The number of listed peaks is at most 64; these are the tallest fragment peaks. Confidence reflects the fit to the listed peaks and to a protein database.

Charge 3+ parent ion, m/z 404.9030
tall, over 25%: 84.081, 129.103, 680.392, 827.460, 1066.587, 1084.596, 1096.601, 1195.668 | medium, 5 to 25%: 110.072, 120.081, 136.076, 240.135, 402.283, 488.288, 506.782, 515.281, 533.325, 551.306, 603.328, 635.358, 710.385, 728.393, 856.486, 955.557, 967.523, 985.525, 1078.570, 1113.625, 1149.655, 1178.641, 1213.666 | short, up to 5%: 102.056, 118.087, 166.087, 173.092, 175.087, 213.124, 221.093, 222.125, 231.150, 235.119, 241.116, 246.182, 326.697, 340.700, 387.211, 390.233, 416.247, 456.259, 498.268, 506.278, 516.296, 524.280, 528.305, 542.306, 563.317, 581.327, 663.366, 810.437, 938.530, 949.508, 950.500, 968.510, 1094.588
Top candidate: KEKFFMRKV
Confidence in the match: very high
Alternatives: none
Theoretical neutral mass: 1211.6849 Da; Precursor error: +1.9 ppm; Share of listed intensity explained: 48%; Protein: Son of sevenless homolog 1 (SOS1, Q07889); Taxon: Homo sapiens; Observed mass: 1211.687 Da; Order taken from the database: none
Fragment assignments: {"84.081": "immonium K-17", "827.460": "y6", "680.392": "y5", "1066.587": "y8-18", "1084.596": "y8", "120.081": "immonium F", "533.325": "y4", "240.135": "b2-18", "967.523": "b7", "955.557": "y7", "402.283": "y3", "516.296": "y4-17", "949.508": "b7-18", "102.056": "immonium E", "241.116": "b2-17", "563.317": "int(FMRK)", "118.087": "y1", "416.247": "int(MRK)", "663.366": "y5-17", "938.530": "y7-17", "340.700": "y5^2", "810.437": "y6-17", "950.500": "b7-17", "246.182": "y2"}

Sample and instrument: Species: Homo sapiens. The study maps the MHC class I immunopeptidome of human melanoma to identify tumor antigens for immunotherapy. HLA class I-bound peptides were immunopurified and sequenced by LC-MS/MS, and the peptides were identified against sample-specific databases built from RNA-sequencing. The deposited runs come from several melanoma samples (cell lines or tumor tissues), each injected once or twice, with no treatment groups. The sample: extract: MHC class I immunoprecipitated peptides. No digest: the peptides were measured without adding a protease. The instrument used was orbitrap.